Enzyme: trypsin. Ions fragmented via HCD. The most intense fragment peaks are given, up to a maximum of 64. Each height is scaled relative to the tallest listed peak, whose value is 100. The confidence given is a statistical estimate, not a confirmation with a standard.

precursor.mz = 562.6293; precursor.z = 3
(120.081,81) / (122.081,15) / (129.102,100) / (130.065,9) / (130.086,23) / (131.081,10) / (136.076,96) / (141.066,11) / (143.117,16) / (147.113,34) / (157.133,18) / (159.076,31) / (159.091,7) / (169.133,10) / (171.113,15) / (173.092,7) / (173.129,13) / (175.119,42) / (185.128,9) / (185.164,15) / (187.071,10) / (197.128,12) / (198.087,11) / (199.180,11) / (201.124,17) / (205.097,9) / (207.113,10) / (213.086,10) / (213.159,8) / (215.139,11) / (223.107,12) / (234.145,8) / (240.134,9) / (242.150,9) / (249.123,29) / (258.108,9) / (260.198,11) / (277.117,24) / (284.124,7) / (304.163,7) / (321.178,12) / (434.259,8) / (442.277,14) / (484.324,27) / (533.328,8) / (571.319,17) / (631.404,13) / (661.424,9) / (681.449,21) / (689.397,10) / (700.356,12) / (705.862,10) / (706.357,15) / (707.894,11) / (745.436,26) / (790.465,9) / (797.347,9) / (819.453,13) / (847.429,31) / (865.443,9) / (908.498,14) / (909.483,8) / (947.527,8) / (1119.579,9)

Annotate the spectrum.
147.11 y1 | 234.15 y2 | 321.18 y3 | 434.26 y4 | 533.33 y5 | 661.42 y6 | 790.47 y7 | 1119.58 y10 | 705.86 y13(2+) | 797.35 b7 | 129.10 y1-18 | 130.09 y1-17 | 120.08 imm(F) | 136.08 imm(Y) | 706.36 y13(2+)+i

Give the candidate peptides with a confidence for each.
KFGAYDDVEKVISSK (99%)

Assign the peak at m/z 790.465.
m/z 790.465 is assigned as y7, that is, the last 7 residues (EKVISSK), charge 1+.

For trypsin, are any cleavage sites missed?
2; cleavage was missed after K1 and K10.